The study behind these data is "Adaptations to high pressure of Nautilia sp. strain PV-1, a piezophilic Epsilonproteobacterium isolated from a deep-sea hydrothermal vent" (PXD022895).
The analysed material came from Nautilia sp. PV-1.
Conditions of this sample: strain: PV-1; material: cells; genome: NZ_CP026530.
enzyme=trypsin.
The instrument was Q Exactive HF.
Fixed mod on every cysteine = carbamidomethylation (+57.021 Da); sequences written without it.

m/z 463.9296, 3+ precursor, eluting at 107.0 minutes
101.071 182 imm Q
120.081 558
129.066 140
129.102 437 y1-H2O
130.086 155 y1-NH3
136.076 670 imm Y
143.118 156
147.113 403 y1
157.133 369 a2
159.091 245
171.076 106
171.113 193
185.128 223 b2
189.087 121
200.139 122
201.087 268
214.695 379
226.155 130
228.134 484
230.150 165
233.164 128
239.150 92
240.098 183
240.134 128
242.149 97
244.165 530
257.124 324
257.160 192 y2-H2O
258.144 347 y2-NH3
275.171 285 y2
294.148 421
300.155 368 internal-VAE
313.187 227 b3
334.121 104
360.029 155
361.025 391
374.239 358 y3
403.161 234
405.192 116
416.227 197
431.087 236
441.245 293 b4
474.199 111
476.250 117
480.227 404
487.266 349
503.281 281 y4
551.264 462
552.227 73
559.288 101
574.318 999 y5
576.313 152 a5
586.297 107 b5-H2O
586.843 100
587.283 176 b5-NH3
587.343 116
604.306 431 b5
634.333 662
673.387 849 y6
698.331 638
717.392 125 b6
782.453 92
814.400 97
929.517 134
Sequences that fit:
#1 ALQQYIVAEVQK	0.99
PTMs: none
Chemical formula: C63H104N16O19
Error: +0.4 ppm
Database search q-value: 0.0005
Protein match: DNA-directed RNA polymerase subunit beta' (rpoC, B9L7J7)
Position in protein: 1352-1363
Observed mass: 1388.767 Da
Residues whose order the peaks leave open: A1-L2